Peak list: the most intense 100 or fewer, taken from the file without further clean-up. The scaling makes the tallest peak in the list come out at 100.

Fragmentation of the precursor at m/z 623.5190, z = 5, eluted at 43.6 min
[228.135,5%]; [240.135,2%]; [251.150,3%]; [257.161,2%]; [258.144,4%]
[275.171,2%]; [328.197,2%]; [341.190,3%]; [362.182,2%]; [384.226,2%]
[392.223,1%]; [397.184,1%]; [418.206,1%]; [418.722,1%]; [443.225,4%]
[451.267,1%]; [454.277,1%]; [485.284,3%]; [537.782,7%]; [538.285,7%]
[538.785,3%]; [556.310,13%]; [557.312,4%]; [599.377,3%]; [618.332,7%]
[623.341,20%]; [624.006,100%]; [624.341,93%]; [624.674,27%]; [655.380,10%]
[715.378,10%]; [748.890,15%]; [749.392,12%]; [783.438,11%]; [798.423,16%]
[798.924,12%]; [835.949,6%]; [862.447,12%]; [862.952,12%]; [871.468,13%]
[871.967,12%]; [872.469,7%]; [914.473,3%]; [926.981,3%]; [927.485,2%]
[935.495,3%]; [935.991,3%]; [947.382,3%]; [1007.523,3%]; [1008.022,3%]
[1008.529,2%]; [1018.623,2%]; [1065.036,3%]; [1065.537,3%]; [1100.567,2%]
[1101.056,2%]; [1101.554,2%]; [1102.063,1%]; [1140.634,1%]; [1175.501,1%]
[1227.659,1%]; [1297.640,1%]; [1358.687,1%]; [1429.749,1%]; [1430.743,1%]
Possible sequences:
1) KENALVQMADGSQAQLAMSHLNGHKLHGK (prob. 0.99)
Modified residues: none; Chemical formula: C131H217N43O41S2; Monoisotopic mass: 3112.5659 Da; Mass error: -2.3 ppm; Intensity explained: 29%; Bond coverage: 16 of 28; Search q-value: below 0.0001; Protein's organism: Mus musculus; Order taken from the database: K1-E2, N3-A4, G11-S12, Q15-L16, A17-M18, H20-K25, H27-K29
Explained peaks:
228.135: int VQ
240.135: b2-H2O
251.150: int HL
258.144: b2
328.197: b6²⁺
341.190: y3
384.226: int AQLA
392.223: b7²⁺
443.225: b4
454.277: y4
556.310: b5
557.312: b5+i
655.380: b6
715.378: y13²⁺
783.438: b7
835.949: y15²⁺
871.468: y16²⁺
871.967: y16²⁺+i
872.469: y16²⁺+2i
914.473: b8
926.981: y17-NH3²⁺
927.485: y17-NH3²⁺+i
935.495: y17²⁺
935.991: y17²⁺+i
1007.523: y19²⁺
1008.022: y19²⁺+i
1008.529: y19²⁺+2i
1065.036: y20²⁺
1065.537: y20²⁺+i
1100.567: y21²⁺
1140.634: y10
1227.659: y11
1429.749: y13
1430.743: y13+i

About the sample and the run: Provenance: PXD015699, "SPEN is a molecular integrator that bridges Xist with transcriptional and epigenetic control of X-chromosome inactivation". Sampled organism(s): Mus musculus. Experimental condition: material: nuclear extract; extract: GFP-trap immunoprecipitate. Enzymatic digestion was performed using trypsin. Spectra from Q Exactive HF-X, fragmentation method HCD.